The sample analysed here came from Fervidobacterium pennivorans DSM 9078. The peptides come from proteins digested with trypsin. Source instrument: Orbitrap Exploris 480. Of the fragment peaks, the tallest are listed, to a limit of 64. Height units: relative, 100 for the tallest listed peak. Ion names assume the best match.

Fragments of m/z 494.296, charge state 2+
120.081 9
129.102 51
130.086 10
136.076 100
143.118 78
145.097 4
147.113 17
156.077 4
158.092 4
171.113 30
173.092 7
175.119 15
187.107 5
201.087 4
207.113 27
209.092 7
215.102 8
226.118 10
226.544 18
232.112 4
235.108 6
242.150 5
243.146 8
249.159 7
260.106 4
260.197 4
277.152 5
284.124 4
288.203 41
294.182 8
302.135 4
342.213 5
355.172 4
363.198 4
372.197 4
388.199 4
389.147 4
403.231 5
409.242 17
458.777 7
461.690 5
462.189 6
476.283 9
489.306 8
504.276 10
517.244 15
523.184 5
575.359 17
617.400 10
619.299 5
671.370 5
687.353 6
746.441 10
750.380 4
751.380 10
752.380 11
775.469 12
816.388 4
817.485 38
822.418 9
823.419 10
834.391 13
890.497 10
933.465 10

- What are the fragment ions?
  147.113 = y1+, 260.197 = y2+, 489.306 = y4+, 617.400 = y5+, 746.441 = y6+, 817.485 = y7+, 409.242 = y7++, 458.777 = y8++, 171.113 = b2+, 242.150 = b3+, 129.102 = y1-H2O+, 130.086 = y1-NH3+, 143.118 = a2+

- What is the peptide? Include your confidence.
  AVAEKTQLK
Confidence in the match: very high, 99%

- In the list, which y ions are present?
  y1, y2, y4, y5, y6, y7 and y8.